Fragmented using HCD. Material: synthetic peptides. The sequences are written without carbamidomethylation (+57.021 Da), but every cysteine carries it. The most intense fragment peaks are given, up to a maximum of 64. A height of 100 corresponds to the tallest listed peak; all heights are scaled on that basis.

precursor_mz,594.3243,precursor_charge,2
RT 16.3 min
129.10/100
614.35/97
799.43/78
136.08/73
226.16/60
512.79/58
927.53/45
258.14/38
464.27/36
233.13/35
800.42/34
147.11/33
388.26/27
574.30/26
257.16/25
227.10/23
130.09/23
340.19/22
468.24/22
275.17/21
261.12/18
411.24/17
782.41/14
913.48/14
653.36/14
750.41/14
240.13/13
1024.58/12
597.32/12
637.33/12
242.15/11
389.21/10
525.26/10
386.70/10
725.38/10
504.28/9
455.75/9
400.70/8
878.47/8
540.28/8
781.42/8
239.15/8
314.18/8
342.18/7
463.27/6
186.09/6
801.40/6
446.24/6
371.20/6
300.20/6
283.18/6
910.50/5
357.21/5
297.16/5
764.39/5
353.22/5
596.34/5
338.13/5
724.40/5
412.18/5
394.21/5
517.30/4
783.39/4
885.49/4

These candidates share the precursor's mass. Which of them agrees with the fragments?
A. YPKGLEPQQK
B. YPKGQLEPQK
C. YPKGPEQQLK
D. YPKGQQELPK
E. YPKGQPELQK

The answer is E, YPKGQPELQK.

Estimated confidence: very strong
Interpreted peaks:
y1-H2O: 129.10
y1-NH3: 130.09
immonium Y: 136.08
y1: 147.11
internal-GQ: 186.09
internal-PK: 226.16
internal-PE: 227.10
a2: 233.13
internal-LQ: 242.15
y2-H2O: 257.16
y2-NH3: 258.14
b2: 261.12
y2: 275.17
internal-PKG: 283.18
internal-KGQ: 314.18
internal-PEL: 340.19
b3-H2O: 371.20
y3: 388.26
b3: 389.21
b7^2+: 400.70
internal-PKGQ: 411.24
internal-GQPE: 412.18
b4: 446.24
y8-NH3^2+: 455.75
y8^2+: 464.27
internal-QPEL: 468.24
y9-NH3^2+: 504.28
y9^2+: 512.79
y4: 517.30
b5: 574.30
y5-H2O: 596.34
y5-NH3: 597.32
y5: 614.35
internal-PKGQPE: 637.33
y6-H2O: 724.40
y6-NH3: 725.38
y7-H2O: 781.42
y7-NH3: 782.41
y7: 799.43
a8: 885.49
y8-NH3: 910.50
b8: 913.48
y8: 927.53
y9: 1024.58